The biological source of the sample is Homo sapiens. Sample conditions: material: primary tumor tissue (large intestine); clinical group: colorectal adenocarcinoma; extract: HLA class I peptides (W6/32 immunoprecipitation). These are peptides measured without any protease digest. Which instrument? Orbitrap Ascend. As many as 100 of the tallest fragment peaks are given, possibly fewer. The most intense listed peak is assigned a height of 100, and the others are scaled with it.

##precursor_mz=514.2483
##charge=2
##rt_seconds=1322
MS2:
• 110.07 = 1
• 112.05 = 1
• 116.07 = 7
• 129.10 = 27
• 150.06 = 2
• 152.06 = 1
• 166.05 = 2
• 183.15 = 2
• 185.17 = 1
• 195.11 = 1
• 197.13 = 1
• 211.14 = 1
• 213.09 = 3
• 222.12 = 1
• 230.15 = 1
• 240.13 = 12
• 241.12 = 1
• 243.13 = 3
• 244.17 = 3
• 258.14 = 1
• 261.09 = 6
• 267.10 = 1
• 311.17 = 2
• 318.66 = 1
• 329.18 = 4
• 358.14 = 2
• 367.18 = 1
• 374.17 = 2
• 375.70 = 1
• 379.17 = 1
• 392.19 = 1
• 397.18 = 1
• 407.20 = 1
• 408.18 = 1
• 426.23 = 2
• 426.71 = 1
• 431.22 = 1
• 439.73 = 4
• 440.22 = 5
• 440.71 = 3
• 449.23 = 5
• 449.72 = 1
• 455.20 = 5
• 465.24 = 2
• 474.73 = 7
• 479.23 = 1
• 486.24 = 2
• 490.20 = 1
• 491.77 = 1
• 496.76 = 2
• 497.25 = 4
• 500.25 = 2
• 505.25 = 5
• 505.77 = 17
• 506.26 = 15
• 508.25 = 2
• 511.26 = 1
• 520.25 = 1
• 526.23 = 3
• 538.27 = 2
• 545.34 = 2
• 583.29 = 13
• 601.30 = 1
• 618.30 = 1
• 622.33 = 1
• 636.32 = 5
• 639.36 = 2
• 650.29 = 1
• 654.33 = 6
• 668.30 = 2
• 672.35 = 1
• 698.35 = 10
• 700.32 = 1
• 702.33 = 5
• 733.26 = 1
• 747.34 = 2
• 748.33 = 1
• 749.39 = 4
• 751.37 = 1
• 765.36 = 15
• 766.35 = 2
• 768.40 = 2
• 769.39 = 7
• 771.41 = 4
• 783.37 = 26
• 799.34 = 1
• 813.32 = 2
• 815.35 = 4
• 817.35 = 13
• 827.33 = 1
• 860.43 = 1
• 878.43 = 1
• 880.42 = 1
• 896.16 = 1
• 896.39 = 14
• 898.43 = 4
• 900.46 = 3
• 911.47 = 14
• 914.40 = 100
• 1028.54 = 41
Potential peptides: {"IPDGHTKEM": 0.99}
Modifications: none
Matched intensity: 33%
Bonds covered: 7 of 8
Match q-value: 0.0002
Organism: Homo sapiens
Precursor neutral mass: 1026.482 Da
Residues whose order the peaks leave open: G4-H5
Assignments: 914.40 (y8), 896.39 (y8-18), 817.35 (y7), 261.09 (y2-18), 702.33 (y6), 505.25 (precursor-18^2), 636.32 (internal-PDGHTK), 749.39 (b7), 439.73 (b8^2), 508.25 (y4), 150.06 (y1), 183.15 (a2), 110.07 (imm. H), 211.14 (b2), 878.43 (b8), 407.20 (y3), 799.34 (y7-18), 520.25 (b5), 860.43 (b8-18)
Probable second peptide in the scan: KEAPPMEKP (2+), giving 116.07 (y1), 244.17 (y2), 258.14 (b2), 329.18 (b3), 426.23 (b4), 601.30 (y5), 654.33 (b6), 698.35 (y6), 769.39 (y7), 783.37 (b7), 898.43 (y8), 911.47 (b8)